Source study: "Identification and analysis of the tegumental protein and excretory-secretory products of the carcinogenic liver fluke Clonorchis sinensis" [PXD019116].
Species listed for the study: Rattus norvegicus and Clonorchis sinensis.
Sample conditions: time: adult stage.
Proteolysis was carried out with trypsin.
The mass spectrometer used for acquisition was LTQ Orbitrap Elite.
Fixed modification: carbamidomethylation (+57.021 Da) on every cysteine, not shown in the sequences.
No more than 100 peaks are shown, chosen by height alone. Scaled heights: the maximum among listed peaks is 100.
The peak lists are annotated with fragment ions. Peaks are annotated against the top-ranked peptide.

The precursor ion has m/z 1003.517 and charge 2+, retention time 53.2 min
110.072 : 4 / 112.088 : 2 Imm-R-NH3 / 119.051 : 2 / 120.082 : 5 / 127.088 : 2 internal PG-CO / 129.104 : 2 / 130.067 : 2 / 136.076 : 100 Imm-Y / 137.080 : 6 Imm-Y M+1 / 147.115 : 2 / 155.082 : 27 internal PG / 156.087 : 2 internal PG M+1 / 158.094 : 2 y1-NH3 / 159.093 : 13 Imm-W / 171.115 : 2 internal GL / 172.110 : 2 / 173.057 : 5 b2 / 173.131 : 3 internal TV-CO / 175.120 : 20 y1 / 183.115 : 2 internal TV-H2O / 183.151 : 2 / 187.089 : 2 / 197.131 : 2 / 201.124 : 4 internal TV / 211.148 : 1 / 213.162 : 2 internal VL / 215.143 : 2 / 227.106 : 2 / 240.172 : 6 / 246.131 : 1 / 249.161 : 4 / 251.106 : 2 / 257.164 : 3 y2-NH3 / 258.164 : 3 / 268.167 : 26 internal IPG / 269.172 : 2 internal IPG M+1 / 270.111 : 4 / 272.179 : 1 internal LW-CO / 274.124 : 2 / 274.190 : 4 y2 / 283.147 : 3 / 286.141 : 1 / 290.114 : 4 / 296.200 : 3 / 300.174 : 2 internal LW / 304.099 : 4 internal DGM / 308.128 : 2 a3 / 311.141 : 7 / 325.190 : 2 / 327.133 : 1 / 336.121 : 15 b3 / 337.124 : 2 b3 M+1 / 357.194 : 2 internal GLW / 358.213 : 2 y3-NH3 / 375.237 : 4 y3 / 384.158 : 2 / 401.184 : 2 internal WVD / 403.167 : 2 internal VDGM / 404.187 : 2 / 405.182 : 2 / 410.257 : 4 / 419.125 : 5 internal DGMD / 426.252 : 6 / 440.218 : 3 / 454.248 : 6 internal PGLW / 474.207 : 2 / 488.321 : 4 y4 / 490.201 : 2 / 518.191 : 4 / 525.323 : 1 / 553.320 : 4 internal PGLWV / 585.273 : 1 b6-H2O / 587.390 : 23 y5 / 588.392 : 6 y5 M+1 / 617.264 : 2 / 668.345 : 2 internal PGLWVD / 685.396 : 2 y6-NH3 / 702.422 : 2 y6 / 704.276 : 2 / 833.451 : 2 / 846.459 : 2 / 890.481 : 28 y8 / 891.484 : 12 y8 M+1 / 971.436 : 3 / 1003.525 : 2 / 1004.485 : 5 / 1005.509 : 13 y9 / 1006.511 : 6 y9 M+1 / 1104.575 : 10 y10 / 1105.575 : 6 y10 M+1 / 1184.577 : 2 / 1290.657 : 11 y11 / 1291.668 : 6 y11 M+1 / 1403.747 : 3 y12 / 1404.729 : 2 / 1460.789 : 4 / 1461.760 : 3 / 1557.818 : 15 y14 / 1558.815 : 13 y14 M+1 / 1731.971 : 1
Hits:
  GDYIPGLWVDGMDVLTVR - high, 99%
PTMs: none
Formula: C91H140N22O27S
Matched intensity: 77%
Cleavages seen: 14 of 17
Residues the ladder does not order: G1-D2, P5-G6, G11-M12